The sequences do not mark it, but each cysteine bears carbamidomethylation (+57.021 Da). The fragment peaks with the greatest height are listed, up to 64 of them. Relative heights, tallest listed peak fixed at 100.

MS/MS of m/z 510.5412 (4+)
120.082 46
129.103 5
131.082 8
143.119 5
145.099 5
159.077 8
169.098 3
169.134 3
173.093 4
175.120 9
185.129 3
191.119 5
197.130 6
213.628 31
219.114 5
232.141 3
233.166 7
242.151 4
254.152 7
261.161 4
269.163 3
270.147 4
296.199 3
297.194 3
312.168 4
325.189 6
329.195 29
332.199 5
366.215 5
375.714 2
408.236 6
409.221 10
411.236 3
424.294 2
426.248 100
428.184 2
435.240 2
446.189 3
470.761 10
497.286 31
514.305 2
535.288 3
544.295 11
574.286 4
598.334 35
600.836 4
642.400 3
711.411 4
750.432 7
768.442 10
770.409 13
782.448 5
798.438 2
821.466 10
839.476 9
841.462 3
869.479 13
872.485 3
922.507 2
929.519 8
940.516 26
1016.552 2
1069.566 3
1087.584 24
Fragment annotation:
175.120,y1
232.141,y2
329.195,y3
426.248,y4
213.628,y4^2
497.286,y5
598.334,y6
768.442,y8
839.476,y9
159.077,b2
446.189,b5
574.286,b6
770.409,b8
869.479,b9
435.240,b9^2
940.516,b10
470.761,b10^2
1087.584,b11
544.295,b11^2
600.836,b12^2
312.168,y3-NH3
408.236,y4-H2O
409.221,y4-NH3
750.432,y8-H2O
375.714,y8-H2O^2
821.466,y9-H2O
411.236,y9-H2O^2
428.184,b5-H2O
922.507,b10-H2O
1069.566,b11-H2O
535.288,b11-H2O^2
131.082,a2
145.099,int(TA-CO)
169.098,int(AP)
169.134,int(PV-CO)
173.093,int(TA)
185.129,int(IA)
191.119,int(AF-CO)
197.130,int(PV)
219.114,int(AF)
233.166,int(FI-CO)
242.151,int(IAG)
261.161,int(FI)
270.147,int(TAP)
296.199,int(PVV)
332.199,int(AFI)
424.294,int(KPVV)
514.305,int(PVVAF)
120.082,immonium F
Top hit: ASGTEKPVVAFIAGLTAPPGR
Assignment confidence: 99%
Also possible: nothing close
PTMs: none; Elemental formula: C92H151N25O27; Theoretical neutral mass: 2038.1211 Da; Share of listed intensity explained: 90%; Cleavages seen: 15 of 20; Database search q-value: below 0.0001; Protein match: Succinate--CoA ligase [ADP-forming] subunit alpha-1, mitochondrial (At5g08300, P68209); Residues: 274-294; Protein's organism: Arabidopsis thaliana; Observed mass: 2038.136 Da; Order not fixed by the main ion series: A1-S2, G3-E5, P7-V8, G14-L15

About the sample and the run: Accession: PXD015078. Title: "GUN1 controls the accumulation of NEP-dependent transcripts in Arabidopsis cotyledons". The material is from Arabidopsis thaliana. Sample details: strain: Col-0; genotype: wild type; material: seedlings (cotyledons); treatment: lincomycin; time: 6 days after sowing; extract: soluble protein fraction. Digestion was done with trypsin. Analysis was carried out on Q Exactive.